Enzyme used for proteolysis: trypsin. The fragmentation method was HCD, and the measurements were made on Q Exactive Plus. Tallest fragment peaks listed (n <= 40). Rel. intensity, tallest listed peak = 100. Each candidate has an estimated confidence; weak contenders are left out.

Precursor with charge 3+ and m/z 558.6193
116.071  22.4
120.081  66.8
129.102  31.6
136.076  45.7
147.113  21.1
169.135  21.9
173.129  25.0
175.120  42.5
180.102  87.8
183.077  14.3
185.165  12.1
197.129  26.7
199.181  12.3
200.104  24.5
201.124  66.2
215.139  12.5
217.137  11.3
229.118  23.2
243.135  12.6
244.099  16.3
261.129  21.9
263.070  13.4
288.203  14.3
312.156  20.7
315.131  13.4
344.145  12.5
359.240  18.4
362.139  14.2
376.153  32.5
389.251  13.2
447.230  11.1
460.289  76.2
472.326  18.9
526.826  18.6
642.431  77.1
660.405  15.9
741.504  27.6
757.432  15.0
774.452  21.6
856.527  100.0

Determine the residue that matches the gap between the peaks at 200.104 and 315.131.
Delta = 115.027; match: aspartate (D) (residue mass 115.027).

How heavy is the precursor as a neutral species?
Neutral mass: 1672.836 Da; formula: (m/z − 1.00728) × 3.

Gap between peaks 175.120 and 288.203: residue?
Gap of 113.083 observed, consistent with residue mass 113.084 for leucine or isoleucine (L/I).

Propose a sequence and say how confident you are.
AQDLDDLENTVATLR
Certainty: 0.99
Alternative assignments: n/a

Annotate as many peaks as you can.
y1+ = 175.12; y2+ = 288.20; y3+ = 389.25; y4+ = 460.29; y6+ = 660.41; y7+ = 774.45; b2+ = 200.10; b3+ = 315.13; b2-NH3+ = 183.08; int. DLD = 344.15

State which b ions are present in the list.
b2 and b3.